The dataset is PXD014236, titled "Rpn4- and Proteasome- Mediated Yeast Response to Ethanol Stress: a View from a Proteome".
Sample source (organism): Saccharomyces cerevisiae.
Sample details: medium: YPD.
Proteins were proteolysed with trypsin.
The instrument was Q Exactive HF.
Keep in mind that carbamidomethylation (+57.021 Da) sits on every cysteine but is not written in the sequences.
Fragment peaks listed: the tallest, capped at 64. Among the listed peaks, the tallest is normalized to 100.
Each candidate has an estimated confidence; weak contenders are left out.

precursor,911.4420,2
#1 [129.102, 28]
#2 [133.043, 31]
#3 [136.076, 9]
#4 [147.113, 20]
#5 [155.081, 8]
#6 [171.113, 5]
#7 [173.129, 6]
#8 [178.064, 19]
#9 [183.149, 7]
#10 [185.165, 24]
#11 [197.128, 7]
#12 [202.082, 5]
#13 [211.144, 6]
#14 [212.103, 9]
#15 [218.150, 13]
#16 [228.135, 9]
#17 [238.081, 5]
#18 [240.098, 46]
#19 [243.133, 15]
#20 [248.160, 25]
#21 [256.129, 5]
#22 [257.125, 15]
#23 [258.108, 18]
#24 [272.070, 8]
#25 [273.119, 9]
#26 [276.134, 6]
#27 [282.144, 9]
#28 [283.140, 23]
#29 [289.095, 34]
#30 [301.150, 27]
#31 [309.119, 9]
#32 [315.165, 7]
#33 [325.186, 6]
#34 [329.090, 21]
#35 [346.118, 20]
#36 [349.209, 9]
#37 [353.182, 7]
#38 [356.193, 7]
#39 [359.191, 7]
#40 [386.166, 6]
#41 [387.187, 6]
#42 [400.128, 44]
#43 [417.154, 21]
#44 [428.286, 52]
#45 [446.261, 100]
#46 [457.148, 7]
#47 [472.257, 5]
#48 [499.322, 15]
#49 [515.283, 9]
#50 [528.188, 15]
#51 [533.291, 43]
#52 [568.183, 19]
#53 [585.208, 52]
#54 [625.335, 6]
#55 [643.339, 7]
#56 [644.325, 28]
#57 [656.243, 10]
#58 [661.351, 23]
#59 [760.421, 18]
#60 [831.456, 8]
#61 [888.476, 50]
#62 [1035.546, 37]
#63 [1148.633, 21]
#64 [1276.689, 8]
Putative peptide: EQCQGALFGAVQSPTTK
Match confidence: near certain
Mods: only the fixed ones; Elemental formula: C77H124N22O27S; Monoisotopic mass: 1820.8727 Da; Error: -1.8 ppm; Share of listed intensity explained: 68%; Cleavages seen: 13 of 16; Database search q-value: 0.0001; Organism: Saccharomyces cerevisiae; Observed mass: 1820.869 Da; Order not fixed by the main ion series: E1-Q2, C3-Q4, G5-A6
What each peak is: 147.113 [y1], 248.160 [y2], 349.209 [y3], 446.261 [y4], 533.291 [y5], 661.351 [y6], 760.421 [y7], 831.456 [y8], 888.476 [y9], 1035.546 [y10], 1148.633 [y11], 1276.689 [y13], 258.108 [b2], 129.102 [y1-H2O], 515.283 [y5-H2O], 643.339 [y6-H2O], 644.325 [y6-NH3], 240.098 [b2-H2O], 400.128 [b3-H2O], 528.188 [b4-H2O], 585.208 [b5-H2O], 656.243 [b6-H2O], 171.113 [AV internal], 228.135 [VQ internal], 257.125 [QGA internal], 276.134 [FGA internal], 289.095 [QC internal], 315.165 [VQS internal], 346.118 [CQG internal], 356.193 [GAVQ internal], 387.187 [SPTT internal], 417.154 [QCQ internal], 133.043 [C(cam) immonium]